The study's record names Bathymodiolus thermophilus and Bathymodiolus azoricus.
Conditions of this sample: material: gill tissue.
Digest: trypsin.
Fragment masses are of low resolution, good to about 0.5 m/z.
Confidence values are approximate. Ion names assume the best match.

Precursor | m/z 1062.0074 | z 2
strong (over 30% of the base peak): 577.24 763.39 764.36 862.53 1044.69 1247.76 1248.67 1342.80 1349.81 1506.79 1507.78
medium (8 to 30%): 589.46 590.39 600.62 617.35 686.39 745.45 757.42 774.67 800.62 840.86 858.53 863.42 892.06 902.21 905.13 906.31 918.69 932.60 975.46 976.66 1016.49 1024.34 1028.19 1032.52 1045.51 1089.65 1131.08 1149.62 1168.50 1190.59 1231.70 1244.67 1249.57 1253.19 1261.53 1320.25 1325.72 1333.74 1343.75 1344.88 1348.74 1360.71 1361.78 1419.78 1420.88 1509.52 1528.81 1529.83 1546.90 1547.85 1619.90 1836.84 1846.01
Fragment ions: 577.24: y_5, 763.39: y_6, 862.53: y_7, 975.46: y_8, 1089.65: y_9, 1190.59: y_10, 1247.76: y_11, 1348.74: y_12, 1419.78: y_13, 1506.79: y_14, 1619.90: y_15, 918.69: y_17++, 617.35: b_5, 1261.53: b_12, 1360.71: b_13, 1546.90: b_14, 686.39: b_6-H2O, 757.42: b_7-H2O, 858.53: b_8-H2O, 1016.49: b_10-H2O, 1244.67: b_12-NH3, 1342.80: b_13-H2O, 1528.81: b_14-H2O, 1846.01: b_17-NH3, 589.46: a_5, 764.36: y_6 iso1, 863.42: y_7 iso1, 1248.67: y_11 iso1, 1361.78: b_13 iso1, 1507.78: y_14 iso1, 1547.85: b_14 iso1
Putative IDs:
1. TWTDISATGTNIVWSNDNK (0.99)
Error: +1.7 ppm; Share of listed intensity explained: 59%; Cleavages seen: 12 of 18